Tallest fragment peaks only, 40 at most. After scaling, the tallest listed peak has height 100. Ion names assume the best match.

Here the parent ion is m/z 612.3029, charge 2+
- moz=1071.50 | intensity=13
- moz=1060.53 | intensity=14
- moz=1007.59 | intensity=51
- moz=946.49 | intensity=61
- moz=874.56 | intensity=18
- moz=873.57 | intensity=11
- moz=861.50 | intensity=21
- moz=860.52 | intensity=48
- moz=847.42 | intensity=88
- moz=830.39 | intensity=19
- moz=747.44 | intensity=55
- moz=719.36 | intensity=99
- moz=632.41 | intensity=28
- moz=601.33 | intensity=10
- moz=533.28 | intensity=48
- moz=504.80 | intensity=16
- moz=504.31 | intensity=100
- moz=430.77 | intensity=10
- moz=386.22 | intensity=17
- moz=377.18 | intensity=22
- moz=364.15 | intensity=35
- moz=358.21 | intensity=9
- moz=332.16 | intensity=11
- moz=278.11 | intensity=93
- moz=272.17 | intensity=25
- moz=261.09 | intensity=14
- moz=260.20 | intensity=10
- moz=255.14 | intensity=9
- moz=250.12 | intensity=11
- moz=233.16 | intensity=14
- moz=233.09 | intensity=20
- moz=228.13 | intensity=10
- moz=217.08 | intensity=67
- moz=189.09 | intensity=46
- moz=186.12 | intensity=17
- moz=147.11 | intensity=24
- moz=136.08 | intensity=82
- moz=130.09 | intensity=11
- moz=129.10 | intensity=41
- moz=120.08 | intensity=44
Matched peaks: 272.17: y2 | 386.22: y3 | 533.28: y4 | 719.36: y5 | 847.42: y6 | 946.49: y7 | 1060.53: y8 | 278.11: b2 | 377.18: b3 | 255.14: y2-NH3 | 830.39: y6-NH3 | 261.09: b2-NH3 | 250.12: a2 | 228.13: int VQ | 120.08: imm. F | 136.08: imm. Y
What it could be:
  YNVQWFNPR (confidence 0.99)
Formula: C58H78N16O14
Intensity explained: 49%
Observed mass: 1222.591 Da
Residues the ladder does not order: P8-R9

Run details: Species listed for the study: Cellulophaga lytica and Pseudosulfitobacter pseudonitzschiae. Sample details: material: cells from agar colonies; medium: RMAR agar (1.2% agar). The digest was prepared with trypsin. How were the spectra acquired? On Orbitrap Exploris 480, using HCD.